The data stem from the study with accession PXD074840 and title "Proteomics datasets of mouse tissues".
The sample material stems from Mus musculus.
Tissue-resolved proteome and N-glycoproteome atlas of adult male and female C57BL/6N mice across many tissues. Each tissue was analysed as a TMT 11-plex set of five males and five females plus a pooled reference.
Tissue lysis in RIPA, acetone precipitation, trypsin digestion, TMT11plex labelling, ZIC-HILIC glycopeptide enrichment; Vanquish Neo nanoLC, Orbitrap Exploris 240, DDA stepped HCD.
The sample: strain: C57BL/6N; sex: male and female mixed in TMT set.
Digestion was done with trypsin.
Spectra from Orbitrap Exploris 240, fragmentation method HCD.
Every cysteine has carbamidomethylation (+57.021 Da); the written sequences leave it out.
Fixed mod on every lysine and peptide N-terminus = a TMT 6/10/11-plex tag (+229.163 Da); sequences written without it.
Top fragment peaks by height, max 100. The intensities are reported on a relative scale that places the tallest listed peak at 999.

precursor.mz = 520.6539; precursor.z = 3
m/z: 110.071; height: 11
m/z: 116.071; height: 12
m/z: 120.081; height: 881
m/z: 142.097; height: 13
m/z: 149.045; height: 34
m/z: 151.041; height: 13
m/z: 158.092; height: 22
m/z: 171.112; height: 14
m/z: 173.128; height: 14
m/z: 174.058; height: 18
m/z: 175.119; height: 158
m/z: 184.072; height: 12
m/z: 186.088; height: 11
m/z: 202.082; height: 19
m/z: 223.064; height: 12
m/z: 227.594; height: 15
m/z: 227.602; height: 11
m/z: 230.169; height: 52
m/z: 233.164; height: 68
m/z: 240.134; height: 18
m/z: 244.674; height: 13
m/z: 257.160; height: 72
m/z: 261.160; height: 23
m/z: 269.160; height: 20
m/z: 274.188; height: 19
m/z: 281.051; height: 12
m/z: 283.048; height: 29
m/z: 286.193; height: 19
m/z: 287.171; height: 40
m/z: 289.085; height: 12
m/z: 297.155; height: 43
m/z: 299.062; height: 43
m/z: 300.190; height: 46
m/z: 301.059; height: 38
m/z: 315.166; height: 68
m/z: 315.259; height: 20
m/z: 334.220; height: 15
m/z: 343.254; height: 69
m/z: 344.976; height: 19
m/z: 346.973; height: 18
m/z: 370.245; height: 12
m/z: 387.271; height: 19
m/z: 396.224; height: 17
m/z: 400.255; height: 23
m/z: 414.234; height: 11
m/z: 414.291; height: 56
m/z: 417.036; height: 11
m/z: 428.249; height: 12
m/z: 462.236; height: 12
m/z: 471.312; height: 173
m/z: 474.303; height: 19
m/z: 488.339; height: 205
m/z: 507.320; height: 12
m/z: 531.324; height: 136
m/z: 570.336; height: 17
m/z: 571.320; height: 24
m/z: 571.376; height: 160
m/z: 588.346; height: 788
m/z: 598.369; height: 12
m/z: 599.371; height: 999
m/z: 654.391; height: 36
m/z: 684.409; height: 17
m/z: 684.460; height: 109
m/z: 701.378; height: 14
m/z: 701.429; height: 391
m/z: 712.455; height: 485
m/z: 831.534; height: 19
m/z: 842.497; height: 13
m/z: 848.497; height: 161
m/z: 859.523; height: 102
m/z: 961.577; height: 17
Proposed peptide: LAGQIFLGGSIVR - confident
Precursor mass error: +0.0 ppm
Cleavages seen: 12 of 12
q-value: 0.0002
Species: Mus musculus
Measured neutral mass: 1558.940 Da
Assignments:
175.119,y1
274.188,y2
387.271,y3
474.303,y4
531.324,y5
588.346,y6
701.429,y7
848.497,y8
961.577,y9
343.254,b1
414.291,b2
471.312,b3
599.371,b4
712.455,b5
859.523,b6
158.092,y1-NH3
257.160,y2-NH3
370.245,y3-NH3
570.336,y6-H2O
571.320,y6-NH3
684.409,y7-NH3
842.497,b6-NH3
315.259,a1
571.376,a4
684.460,a5
831.534,a6
171.112,internal LG
184.072,internal GGS-H2O
186.088,internal GQ
202.082,internal GGS
233.164,internal IF-CO
261.160,internal IF
300.190,internal SIV
315.166,internal LGGS
120.081,immonium F
230.169,whole tag